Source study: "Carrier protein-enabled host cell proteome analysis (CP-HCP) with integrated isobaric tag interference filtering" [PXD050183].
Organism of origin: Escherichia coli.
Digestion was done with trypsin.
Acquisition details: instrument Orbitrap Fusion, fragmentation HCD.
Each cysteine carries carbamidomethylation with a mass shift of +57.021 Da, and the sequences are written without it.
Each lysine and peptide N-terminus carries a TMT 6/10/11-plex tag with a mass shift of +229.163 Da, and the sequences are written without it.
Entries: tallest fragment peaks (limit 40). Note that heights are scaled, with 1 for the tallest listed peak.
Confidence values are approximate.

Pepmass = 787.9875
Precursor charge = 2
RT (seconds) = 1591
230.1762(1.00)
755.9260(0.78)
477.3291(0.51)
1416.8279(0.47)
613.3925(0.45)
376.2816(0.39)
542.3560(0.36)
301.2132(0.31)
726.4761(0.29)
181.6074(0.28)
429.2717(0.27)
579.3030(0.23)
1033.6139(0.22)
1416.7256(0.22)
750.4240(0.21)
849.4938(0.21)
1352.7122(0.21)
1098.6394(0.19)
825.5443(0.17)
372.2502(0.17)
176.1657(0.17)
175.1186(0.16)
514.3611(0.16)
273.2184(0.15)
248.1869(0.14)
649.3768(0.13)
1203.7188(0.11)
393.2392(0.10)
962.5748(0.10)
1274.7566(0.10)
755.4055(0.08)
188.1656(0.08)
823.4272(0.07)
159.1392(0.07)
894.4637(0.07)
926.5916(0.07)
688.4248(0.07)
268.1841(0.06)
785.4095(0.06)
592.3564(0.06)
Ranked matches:
1) AAGIAIVTGDTK | very strong
Precursor error: +10.1 ppm
Matched intensity: 52%
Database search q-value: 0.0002
Protein: Carbamoyl dehydratase HypE (hypE, P24193)
Residues: 122-133
Protein's organism: Escherichia coli
Measured neutral mass: 1573.960 Da
Fragment annotation: 477.3291: y2 | 613.3925: b5 | 376.2816: y1 | 542.3560: b4 | 301.2132: b1 | 726.4761: b6 | 429.2717: b3 | 1033.6139: y8 | 750.4240: y5 | 849.4938: y6 | 1098.6394: b10 | 825.5443: b7 | 372.2502: b2 | 514.3611: a4 | 273.2184: a1 | 649.3768: y4 | 1203.7188: y10 | 962.5748: y7 | 1274.7566: y11 | 926.5916: b8 | 592.3564: y3